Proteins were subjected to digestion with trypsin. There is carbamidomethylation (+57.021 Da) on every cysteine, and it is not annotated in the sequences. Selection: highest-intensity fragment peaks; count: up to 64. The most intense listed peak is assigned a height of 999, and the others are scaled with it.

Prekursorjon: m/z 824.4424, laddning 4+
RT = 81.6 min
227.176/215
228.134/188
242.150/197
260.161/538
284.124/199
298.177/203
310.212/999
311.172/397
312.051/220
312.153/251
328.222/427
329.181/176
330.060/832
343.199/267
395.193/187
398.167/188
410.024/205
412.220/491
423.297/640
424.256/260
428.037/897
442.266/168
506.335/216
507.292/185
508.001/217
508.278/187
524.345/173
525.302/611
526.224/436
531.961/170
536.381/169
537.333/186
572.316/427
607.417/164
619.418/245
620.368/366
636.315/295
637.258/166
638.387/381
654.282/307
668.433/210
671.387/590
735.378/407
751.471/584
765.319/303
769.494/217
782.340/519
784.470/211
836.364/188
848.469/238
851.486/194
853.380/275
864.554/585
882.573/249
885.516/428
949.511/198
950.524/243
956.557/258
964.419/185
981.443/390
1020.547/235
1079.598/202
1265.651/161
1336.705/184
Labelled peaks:
260.161 y2+
227.176 b2+
328.222 b3+
668.433 b6+
769.494 b7+
882.573 b8+
242.150 y2-H2O+
343.199 y3-H2O+
784.470 y7-H2O+
310.212 b3-H2O+
423.297 b4-H2O+
751.471 b7-H2O+
864.554 b8-H2O+
284.124 int(PAD)
311.172 int(QVT-H2O)
329.181 int(QVT)
398.167 int(PADN)
442.266 int(TLQV)
526.224 int(PADNQ)
654.282 int(PADNQQ)
Match: LLTLQVTLPADNQQQAQTEAESIINTLTIQ
Posterior probability: 60%
Neutral mass: 3293.740 Da